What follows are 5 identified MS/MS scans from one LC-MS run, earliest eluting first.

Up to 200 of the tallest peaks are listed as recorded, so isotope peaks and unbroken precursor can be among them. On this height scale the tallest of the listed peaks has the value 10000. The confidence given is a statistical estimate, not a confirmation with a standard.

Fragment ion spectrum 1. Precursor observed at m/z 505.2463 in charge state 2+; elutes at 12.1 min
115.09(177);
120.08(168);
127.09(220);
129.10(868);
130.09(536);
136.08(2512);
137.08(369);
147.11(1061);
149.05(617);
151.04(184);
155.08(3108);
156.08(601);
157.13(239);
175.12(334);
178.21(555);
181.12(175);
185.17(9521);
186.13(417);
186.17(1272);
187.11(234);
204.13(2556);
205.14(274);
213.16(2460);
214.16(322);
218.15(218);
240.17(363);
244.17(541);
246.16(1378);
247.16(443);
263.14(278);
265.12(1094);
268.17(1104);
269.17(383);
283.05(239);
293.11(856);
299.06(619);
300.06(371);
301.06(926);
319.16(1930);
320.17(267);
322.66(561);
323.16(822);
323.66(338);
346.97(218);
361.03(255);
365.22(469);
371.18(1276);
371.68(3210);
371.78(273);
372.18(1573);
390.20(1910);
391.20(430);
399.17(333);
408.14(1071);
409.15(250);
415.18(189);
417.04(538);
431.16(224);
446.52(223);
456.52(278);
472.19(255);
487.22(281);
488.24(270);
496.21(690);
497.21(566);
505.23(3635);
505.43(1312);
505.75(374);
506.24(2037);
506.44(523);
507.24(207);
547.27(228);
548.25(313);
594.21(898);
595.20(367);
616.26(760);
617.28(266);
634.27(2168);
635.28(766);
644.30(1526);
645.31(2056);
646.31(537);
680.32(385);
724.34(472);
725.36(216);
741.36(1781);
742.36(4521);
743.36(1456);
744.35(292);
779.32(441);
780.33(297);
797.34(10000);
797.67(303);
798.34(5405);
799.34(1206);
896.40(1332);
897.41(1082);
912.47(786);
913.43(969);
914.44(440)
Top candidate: LVYEDADGK [confident]
Modified residues: none
Monoisotopic mass: 1008.4764 Da
Bond coverage: 7 of 8
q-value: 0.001
Ion assignments: 147.11 y1 | 204.13 y2 | 319.16 y3 | 390.20 y4 | 634.27 y6 | 797.34 y7 | 399.17 y7^2 | 896.40 y8 | 213.16 b2 | 129.10 y1-18 | 130.09 y1-17 | 187.11 y2-17 | 487.22 y5-18 | 616.26 y6-18 | 779.32 y7-18 | 185.17 a2 | 263.14 internal-VY | 265.12 internal-YE-28 | 293.11 internal-YE | 408.14 internal-YED | 136.08 imm. Y | 137.08 imm. Y+i | 186.17 a2+i | 214.16 b2+i | 320.17 y3+i | 391.20 y4+i | 798.34 y7+i | 799.34 y7+2i | 897.41 y8+i

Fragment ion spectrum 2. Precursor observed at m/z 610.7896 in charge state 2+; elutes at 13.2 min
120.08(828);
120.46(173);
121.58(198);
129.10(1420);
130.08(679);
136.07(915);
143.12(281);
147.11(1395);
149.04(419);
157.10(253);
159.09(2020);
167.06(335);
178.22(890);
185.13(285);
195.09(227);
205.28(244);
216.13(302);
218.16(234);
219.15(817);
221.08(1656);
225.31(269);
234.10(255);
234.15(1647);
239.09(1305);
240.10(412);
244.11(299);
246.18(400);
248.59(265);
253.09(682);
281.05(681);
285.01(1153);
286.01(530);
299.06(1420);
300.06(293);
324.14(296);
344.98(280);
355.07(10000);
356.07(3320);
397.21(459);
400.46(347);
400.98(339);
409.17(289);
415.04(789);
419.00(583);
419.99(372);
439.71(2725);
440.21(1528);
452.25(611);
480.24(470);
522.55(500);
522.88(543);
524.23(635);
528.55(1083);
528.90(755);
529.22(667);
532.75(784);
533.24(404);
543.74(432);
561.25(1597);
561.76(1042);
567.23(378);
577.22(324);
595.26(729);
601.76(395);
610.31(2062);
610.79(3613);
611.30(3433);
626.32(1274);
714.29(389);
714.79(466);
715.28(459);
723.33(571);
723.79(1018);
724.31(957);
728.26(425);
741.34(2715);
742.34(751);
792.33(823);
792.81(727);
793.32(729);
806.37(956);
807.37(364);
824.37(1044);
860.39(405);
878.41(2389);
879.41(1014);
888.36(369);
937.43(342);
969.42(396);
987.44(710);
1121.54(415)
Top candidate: VGWHDAGTYSK [confident]
Modified residues: none
Monoisotopic mass: 1219.5622 Da
Bond coverage: 9 of 10
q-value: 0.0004
Ion assignments: 147.11 y1 | 234.15 y2 | 397.21 y3 | 626.32 y6 | 741.34 y7 | 878.41 y8 | 439.71 y8^2 | 532.75 y9^2 | 561.25 y10^2 | 157.10 b2 | 480.24 b4 | 595.26 b5 | 723.33 b7 | 824.37 b8 | 987.44 b9 | 130.08 y1-17 | 216.13 y2-18 | 724.31 y7-17 | 860.39 y8-18 | 524.23 y9-17^2 | 806.37 b8-18 | 969.42 b9-18 | 129.10 a2 | 610.79 precursor^2 | 244.11 internal-GW | 253.09 internal-HD | 136.07 imm. Y | 159.09 imm. W | 440.21 y8^2+i | 561.76 y10^2+i | 742.34 y7+i | 807.37 b8-18+i | 879.41 y8+i

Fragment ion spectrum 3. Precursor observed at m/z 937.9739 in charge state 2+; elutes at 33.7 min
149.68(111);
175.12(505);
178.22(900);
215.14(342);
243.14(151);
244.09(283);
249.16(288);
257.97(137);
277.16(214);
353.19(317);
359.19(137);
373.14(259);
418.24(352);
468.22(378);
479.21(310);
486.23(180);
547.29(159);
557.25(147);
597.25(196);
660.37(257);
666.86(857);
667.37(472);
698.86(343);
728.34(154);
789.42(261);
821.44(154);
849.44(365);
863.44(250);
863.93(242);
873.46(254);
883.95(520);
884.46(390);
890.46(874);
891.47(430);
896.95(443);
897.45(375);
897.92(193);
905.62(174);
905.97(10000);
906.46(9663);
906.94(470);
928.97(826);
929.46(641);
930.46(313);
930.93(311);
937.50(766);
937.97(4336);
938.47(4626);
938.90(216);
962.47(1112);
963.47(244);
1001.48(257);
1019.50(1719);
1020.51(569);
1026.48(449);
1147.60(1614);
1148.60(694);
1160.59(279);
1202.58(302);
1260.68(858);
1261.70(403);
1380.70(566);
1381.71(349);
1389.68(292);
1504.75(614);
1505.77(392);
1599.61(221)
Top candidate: ELQDELKETEIEATAR [confident]
Modified residues: none
Monoisotopic mass: 1873.9269 Da
Bond coverage: 13 of 15
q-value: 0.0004
Ion assignments: 175.12 y1 | 418.24 y4 | 547.29 y5 | 660.37 y6 | 789.42 y7 | 890.46 y8 | 1019.50 y9 | 1147.60 y10 | 1260.68 y11 | 1504.75 y13 | 873.46 y15^2 | 243.14 b2 | 486.23 b4 | 728.34 b6 | 1001.48 y9-18 | 353.19 b3-18 | 468.22 b4-18 | 597.25 b5-18 | 215.14 a2 | 928.97 precursor-18^2 | 937.97 precursor^2 | 373.14 internal-QDE | 929.46 precursor-18^2+i | 938.47 precursor^2+i | 1020.51 y9+i | 1148.60 y10+i

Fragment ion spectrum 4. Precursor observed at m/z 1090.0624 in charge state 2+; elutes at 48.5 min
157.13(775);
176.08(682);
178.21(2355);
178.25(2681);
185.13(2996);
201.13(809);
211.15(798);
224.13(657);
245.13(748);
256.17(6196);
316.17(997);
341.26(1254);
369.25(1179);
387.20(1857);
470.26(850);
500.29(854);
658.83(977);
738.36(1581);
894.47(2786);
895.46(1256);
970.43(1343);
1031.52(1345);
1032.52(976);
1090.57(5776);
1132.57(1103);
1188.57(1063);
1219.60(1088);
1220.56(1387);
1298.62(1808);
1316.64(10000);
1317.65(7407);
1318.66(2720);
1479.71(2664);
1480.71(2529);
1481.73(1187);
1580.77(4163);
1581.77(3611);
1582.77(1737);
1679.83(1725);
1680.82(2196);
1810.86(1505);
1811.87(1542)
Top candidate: LAALMVTYPSTHGVFEDSIK [confident]
Modified residues: none
Monoisotopic mass: 2178.1031 Da
Bond coverage: 12 of 19
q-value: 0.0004
Ion assignments: 738.36 y6 | 894.47 y8 | 1031.52 y9 | 1132.57 y10 | 1219.60 y11 | 1316.64 y12 | 658.83 y12^2 | 1479.71 y13 | 1580.77 y14 | 1679.83 y15 | 1810.86 y16 | 185.13 b2 | 256.17 b3 | 369.25 b4 | 500.29 b5 | 1298.62 y12-18 | 157.13 a2 | 341.26 a4 | 201.13 internal-VT | 387.20 internal-AALM | 1032.52 y9+i | 1317.65 y12+i | 1318.66 y12+2i | 1480.71 y13+i | 1581.77 y14+i | 1582.77 y14+2i | 1680.82 y15+i | 1811.87 y16+i

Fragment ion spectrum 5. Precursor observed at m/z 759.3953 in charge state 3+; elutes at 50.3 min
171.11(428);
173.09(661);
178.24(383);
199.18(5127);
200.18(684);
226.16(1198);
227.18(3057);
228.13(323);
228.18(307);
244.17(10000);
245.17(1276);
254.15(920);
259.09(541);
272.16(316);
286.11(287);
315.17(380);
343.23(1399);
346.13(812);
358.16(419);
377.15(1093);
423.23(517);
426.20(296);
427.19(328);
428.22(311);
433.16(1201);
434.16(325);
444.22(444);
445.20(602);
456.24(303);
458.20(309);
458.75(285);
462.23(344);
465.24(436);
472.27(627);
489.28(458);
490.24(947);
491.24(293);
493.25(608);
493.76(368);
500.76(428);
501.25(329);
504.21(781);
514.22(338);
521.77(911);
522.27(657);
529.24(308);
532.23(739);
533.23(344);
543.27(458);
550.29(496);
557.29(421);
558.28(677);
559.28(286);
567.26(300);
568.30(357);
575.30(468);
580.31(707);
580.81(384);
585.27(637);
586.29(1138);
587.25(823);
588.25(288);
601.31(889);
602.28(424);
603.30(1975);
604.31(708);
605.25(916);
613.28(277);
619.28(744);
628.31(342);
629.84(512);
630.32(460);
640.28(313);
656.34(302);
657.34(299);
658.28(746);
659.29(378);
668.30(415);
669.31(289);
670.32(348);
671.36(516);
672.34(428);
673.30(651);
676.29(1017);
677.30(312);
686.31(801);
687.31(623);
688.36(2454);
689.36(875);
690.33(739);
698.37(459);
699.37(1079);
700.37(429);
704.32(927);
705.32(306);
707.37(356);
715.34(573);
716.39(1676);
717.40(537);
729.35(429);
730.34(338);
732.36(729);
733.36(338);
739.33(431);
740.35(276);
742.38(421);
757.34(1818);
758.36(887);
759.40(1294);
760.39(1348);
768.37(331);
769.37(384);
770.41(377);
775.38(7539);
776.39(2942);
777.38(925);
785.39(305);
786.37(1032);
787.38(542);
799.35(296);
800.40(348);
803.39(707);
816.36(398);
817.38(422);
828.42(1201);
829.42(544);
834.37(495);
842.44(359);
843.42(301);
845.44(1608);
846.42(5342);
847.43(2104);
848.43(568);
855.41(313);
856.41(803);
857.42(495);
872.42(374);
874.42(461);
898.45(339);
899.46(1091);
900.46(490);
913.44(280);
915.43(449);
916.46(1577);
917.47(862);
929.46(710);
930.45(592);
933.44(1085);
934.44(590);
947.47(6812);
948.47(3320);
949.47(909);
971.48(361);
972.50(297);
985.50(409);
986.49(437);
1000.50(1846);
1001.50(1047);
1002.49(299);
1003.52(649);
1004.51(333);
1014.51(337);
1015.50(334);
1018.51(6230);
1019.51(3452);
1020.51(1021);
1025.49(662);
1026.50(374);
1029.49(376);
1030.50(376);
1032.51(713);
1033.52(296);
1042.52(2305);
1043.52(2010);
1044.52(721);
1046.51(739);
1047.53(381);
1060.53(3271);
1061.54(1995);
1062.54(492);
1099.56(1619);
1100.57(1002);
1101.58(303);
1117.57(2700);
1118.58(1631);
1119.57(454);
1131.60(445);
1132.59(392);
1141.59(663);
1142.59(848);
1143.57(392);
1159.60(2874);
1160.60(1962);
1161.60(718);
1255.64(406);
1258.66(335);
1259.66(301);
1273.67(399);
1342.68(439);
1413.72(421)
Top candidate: IIFDNLEASGVVATASSEEVPK [confident]
Modified residues: none
Monoisotopic mass: 2275.1584 Da
Bond coverage: 17 of 21
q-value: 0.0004
Ion assignments: 244.17 y2 | 343.23 y3 | 472.27 y4 | 601.31 y5 | 688.36 y6 | 775.38 y7 | 846.42 y8 | 947.47 y9 | 1018.51 y10 | 1117.57 y11 | 1273.67 y13 | 1025.49 y20^2 | 227.18 b2 | 489.28 b4 | 603.30 b5 | 716.39 b6 | 845.44 b7 | 1003.52 b9 | 1060.53 b10 | 1159.60 b11 | 1258.66 b12 | 226.16 y2-18 | 929.46 y9-18 | 465.24 y9-18^2 | 1000.50 y10-18 | 500.76 y10-18^2 | 501.25 y10-17^2 | 1099.56 y11-18 | 550.29 y11-18^2 | 1255.64 y13-18 | 1342.68 y14-18 | 672.34 y14-17^2 | 707.37 y15-18^2 | 586.29 b5-17 | 699.37 b6-17 | 828.42 b7-17 | 899.46 b8-17 | 985.50 b9-18 | 986.49 b9-17 | 1042.52 b10-18 | 1141.59 b11-18 | 1142.59 b11-17 | 1413.72 b14-17 | 199.18 a2 | 1131.60 a11 | 759.40 precursor^3 | 171.11 internal-VA | 173.09 internal-AT | 228.13 internal-NL | 254.15 internal-VAT-18 | 259.09 internal-EE | 272.16 internal-VAT | 346.13 internal-SEE | 358.16 internal-EEV | 377.15 internal-FDN | 433.16 internal-SSEE | 200.18 a2+i | 228.18 b2+i | 245.17 y2+i | 434.16 internal-SSEE+i | 604.31 b5+i | 689.36 y6+i | 717.40 b6+i | 776.39 y7+i | 829.42 b7-17+i | 847.43 y8+i | 848.43 y8+2i | 900.46 b8-17+i | 948.47 y9+i | 949.47 y9+2i | 1001.50 y10-18+i | 1002.49 y10-18+2i | 1019.51 y10+i | 1020.51 y10+2i | 1043.52 b10-18+i | 1044.52 b10-18+2i | 1061.54 b10+i | 1062.54 b10+2i | 1100.57 y11-18+i | 1101.58 y11-18+2i | 1118.58 y11+i | 1119.57 y11+2i | 1132.59 a11+i | 1160.60 b11+i | 1161.60 b11+2i | 1259.66 b12+i

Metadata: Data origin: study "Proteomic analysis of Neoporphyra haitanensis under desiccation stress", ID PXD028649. The specimen is from Pyropia haitanensis. The study asks how the intertidal red alga Neoporphyra haitanensis responds at the protein level to desiccation and rehydration cycling. Thalli were air-dried to set relative water contents and then rehydrated. These runs compare fully hydrated thalli with thalli dried to 5% relative water content, using label-free proteomics. Experimental condition: material: thalli; treatment: desiccation to 5% relative water content. Protein cleavage by trypsin. The spectra come from Orbitrap Fusion Lumos, and fragmentation was by HCD.